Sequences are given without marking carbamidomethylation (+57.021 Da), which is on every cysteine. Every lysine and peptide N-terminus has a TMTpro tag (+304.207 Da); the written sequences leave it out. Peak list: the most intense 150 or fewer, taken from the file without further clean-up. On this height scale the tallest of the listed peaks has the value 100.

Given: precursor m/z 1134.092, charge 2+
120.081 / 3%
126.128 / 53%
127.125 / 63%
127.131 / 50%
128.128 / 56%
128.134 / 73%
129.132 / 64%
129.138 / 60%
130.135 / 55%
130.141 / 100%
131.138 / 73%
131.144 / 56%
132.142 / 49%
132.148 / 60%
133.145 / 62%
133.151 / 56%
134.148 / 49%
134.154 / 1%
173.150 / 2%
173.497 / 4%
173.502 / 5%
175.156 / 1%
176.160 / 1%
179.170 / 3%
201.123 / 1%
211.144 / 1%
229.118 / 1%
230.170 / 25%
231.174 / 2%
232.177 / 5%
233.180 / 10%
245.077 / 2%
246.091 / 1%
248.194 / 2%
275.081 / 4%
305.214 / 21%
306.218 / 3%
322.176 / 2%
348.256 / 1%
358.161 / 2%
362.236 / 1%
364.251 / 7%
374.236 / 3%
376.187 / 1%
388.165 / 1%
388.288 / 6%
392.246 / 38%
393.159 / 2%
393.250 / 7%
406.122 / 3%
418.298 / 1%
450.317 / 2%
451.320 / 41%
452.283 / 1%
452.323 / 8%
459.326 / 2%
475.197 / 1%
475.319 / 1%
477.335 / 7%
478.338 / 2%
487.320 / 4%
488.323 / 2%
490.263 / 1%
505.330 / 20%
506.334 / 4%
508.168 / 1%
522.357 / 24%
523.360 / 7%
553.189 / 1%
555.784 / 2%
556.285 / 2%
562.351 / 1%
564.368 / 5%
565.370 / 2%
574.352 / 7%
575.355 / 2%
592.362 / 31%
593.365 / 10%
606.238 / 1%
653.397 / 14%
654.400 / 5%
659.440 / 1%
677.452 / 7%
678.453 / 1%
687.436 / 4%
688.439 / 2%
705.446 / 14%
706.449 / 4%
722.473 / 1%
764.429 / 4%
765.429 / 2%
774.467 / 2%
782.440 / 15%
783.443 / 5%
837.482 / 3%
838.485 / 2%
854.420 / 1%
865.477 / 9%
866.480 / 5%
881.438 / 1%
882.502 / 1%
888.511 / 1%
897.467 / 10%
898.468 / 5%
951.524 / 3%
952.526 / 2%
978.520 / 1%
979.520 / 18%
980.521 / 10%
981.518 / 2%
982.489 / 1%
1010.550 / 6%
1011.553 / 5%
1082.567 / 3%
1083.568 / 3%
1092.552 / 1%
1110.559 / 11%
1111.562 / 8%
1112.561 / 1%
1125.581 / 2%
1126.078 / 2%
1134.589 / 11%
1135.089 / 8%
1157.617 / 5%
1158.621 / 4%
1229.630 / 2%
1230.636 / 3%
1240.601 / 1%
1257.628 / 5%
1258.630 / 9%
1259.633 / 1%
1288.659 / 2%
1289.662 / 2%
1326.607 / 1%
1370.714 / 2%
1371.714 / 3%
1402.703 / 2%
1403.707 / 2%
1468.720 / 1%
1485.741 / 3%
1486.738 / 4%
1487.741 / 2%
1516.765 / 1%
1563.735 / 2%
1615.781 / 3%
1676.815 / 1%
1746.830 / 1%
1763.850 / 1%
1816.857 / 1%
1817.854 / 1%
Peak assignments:
mz,ion
451.320,y1+ +K
522.357,y2+ +A
653.397,y3+ +M
782.440,y4+ +E
897.467,y5+ +D
1010.550,y6+ +L
1157.617,y7+ +F
1288.659,y8+ +M
1402.703,y9+ +N
392.246,b1+ +S
505.330,b2+ +L
592.362,b3+ +S
705.446,b4+ +L
865.477,b5+ +C
979.520,b6+ +N
1110.559,b7+ +M
1257.628,b8+ +F
1370.714,b9+ +L
1485.741,b10+ +D
1816.857,b13+ +EMA
764.429,y4-H2O+
487.320,b2-H2O+
574.352,b3-H2O+
687.436,b4-H2O+
1092.552,b7-H2O+
1240.601,b8-NH3+
1468.720,b10-NH3+
364.251,a1+
477.335,a2+
564.368,a3+
677.452,a4+
837.482,a5+
951.524,a6+
1082.567,a7+
1229.630,a8+
1125.581,prec-NH3++
201.123,internal-LS
229.118,internal-LD
245.077,internal-DE
246.091,internal-NM
275.081,internal-CN
358.161,internal-LDE
376.187,internal-FLD
388.165,internal-LCN
393.159,internal-NMF
406.122,internal-CNM
475.197,internal-SLCN
553.189,internal-CNMF
120.081,imm. F
305.214,whole tag
126.128,reporter ion
127.125,reporter ion
127.131,reporter ion
128.128,reporter ion
128.134,reporter ion
129.132,reporter ion
129.138,reporter ion
130.135,reporter ion
130.141,reporter ion
131.138,reporter ion
131.144,reporter ion
132.142,reporter ion
132.148,reporter ion
133.145,reporter ion
133.151,reporter ion
134.148,reporter ion
134.154,reporter ion
306.218,whole tag isotope
393.250,b1+ isotope
452.323,y1+ isotope
478.338,a2+ isotope
488.323,b2-H2O+ isotope
506.334,b2+ isotope
523.360,y2+ isotope
565.370,a3+ isotope
575.355,b3-H2O+ isotope
593.365,b3+ isotope
654.400,y3+ isotope
678.453,a4+ isotope
688.439,b4-H2O+ isotope
706.449,b4+ isotope
765.429,y4-H2O+ isotope
783.443,y4+ isotope
838.485,a5+ isotope
866.480,b5+ isotope
898.468,y5+ isotope
952.526,a6+ isotope
980.521,b6+ isotope
981.518,b6+ 2nd isotope
1011.553,y6+ isotope
1083.568,a7+ isotope
1111.562,b7+ isotope
1112.561,b7+ 2nd isotope
1126.078,prec-NH3++ isotope
1158.621,y7+ isotope
1289.662,y8+ isotope
1403.707,y9+ isotope
1486.738,b10+ isotope
1487.741,b10+ 2nd isotope
1817.854,b13+ isotope
Leading candidate: SLSLCNMFLDEMAK [very high, 99%]
Formula: C86[13C]14H165N19[15N]4O29S3; Theoretical neutral mass: 2266.1657 Da; Intensity explained: 91%; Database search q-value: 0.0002; Protein: Nck-associated protein 1 (Nckap1, P55161); Position in protein: 595-608; Observed mass: 2266.169 Da; Stretches of unproven order: none

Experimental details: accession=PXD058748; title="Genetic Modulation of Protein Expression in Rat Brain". The sample was taken from Rattus norvegicus. Recorded for this sample: material: whole brain. The sample was digested using trypsin. The instrument was Orbitrap Fusion, and the fragmentation method was HCD.